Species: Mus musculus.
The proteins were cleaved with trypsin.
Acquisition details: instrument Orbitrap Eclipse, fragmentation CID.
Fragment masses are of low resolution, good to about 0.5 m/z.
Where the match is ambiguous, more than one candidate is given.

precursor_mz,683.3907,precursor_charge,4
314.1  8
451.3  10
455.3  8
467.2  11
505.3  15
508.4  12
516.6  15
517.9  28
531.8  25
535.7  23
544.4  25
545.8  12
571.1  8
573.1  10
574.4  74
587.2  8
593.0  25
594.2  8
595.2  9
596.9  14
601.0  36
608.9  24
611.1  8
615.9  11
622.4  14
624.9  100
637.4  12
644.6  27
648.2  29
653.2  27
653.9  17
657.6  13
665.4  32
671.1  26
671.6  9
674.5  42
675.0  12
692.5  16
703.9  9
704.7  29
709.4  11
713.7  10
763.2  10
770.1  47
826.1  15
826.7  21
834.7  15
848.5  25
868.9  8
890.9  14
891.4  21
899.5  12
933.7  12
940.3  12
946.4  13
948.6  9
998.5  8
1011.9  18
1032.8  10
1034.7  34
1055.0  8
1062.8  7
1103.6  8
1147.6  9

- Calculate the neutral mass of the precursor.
  Computed: 2729.534 Da. Method: (m/z − 1.00728) × 4.

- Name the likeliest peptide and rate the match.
  [+304.2071]-TVTDLVEYSIIIEQLSNGK[+304.2071]
Posterior probability: 99%

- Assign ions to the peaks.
  451.3 [y1], 508.4 [y2], 622.4 [y3], 709.4 [y4], 596.9 [y8^2], 653.9 [y9^2], 899.5 [y13^2], 505.3 [b2], 713.7 [b10^2], 770.1 [b11^2], 826.7 [b12^2], 1011.9 [b15^2], 1055.0 [b16^2]

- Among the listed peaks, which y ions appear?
  y1, y2, y3, y4, y8, y9 and y13.

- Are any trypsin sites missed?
  None were missed.

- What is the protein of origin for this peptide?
  Dolichyl-diphosphooligosaccharide--protein glycosyltransferase 48 kDa subunit (Ddost, O54734), residues 311 to 329.